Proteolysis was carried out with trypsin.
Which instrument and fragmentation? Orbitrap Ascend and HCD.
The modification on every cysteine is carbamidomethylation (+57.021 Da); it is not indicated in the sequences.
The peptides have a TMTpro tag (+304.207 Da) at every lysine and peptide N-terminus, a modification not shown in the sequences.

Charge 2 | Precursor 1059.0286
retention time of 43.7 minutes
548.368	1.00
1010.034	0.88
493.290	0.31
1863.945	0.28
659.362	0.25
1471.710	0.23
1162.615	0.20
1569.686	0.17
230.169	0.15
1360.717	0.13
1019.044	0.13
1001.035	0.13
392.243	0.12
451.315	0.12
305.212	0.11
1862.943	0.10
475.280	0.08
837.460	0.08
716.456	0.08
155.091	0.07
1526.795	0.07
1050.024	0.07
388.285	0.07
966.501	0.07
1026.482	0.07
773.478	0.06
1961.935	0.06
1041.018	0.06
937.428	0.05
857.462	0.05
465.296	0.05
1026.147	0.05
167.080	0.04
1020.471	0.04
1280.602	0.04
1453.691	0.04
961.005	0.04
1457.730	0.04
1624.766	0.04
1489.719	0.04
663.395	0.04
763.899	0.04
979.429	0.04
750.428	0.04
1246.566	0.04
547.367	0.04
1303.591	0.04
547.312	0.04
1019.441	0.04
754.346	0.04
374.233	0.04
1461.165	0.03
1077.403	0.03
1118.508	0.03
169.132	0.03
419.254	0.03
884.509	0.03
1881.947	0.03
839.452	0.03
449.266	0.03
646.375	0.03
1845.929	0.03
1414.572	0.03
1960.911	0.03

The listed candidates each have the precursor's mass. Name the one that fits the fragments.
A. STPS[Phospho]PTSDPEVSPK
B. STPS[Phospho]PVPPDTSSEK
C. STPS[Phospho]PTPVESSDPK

Best fit: C
b and y ions matched in the spectrum: 8 for A, 5 for B and 13 for C.

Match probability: 99%
Matched peaks: 305.212 [whole tag] | 392.243 [b1+] | 451.315 [y1+] | 465.296 [a2+] | 475.280 [b2-H2O+] | 493.290 [b2+] | 548.368 [y2+] | 659.362 [b4-H3PO4+] | 663.395 [y3+] | 750.428 [y4+] | 763.899 [y12-H3PO4++] | 837.460 [y5+] | 857.462 [b6-H3PO4+] | 937.428 [b6-H2O+] | 966.501 [y6+] | 1010.034 [precursor-H3PO4++] | 1050.024 [precursor-H2O++] | 1162.615 [y8+] | 1280.602 [b9+] | 1360.717 [y10+] | 1471.710 [b12-H3PO4+] | 1526.795 [y12-H3PO4+] | 1569.686 [b12+] | 1624.766 [y12+]